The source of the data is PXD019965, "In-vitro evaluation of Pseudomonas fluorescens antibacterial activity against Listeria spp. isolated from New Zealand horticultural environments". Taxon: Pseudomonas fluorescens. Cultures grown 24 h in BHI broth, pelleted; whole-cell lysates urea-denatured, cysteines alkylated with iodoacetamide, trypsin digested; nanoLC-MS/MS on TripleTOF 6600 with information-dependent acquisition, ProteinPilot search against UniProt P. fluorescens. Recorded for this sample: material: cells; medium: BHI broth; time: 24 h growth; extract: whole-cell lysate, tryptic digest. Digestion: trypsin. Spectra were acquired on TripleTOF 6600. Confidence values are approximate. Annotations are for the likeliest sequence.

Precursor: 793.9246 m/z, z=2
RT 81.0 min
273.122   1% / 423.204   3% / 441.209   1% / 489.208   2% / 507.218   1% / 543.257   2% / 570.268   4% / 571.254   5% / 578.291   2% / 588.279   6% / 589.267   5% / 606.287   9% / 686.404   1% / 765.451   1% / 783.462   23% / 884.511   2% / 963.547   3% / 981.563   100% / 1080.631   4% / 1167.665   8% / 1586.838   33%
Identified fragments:
686.404  y6
783.462  y7 +P
884.511  y8 +T
981.563  y9 +P
1080.631  y10 +V
1167.665  y11 +S
273.122  b3 +ANS
507.218  b5 +FS
606.287  b6 +V
765.451  y7-H2O
963.547  y9-H2O
489.208  b5-H2O
588.279  b6-H2O
589.267  b6-NH3
578.291  a6
1586.838  precursor
Putative IDs:
- ANSFSVPTPPLDTLK [0.99]
Calculated monoisotopic mass: 1585.8352 Da
Explained intensity: 93%
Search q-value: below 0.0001